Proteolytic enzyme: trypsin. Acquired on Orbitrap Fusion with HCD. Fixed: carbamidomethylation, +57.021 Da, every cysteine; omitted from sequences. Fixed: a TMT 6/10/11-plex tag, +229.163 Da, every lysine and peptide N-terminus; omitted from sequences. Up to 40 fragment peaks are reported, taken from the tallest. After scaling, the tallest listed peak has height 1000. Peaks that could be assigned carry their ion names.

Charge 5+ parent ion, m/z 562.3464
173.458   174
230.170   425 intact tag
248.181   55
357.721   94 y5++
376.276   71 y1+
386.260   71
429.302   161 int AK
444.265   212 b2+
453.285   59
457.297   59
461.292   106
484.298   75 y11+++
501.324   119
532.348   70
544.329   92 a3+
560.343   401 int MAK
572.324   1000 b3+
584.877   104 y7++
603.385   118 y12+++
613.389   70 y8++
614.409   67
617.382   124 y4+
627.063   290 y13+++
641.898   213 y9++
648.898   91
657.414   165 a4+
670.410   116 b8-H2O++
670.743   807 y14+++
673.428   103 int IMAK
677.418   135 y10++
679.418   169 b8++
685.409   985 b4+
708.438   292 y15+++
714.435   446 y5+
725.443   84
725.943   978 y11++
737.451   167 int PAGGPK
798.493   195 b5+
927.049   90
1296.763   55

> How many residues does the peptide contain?
19 residues long.

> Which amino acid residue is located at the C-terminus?
Lysine, K.

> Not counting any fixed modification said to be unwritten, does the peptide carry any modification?
No, there is none to report.

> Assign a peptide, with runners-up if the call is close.
VDQIIMAKPAGGPKPPSGK
Assignment confidence: 99%

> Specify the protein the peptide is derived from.
T-complex protein 1 subunit theta (CCT8, P50990), residues 521 to 539.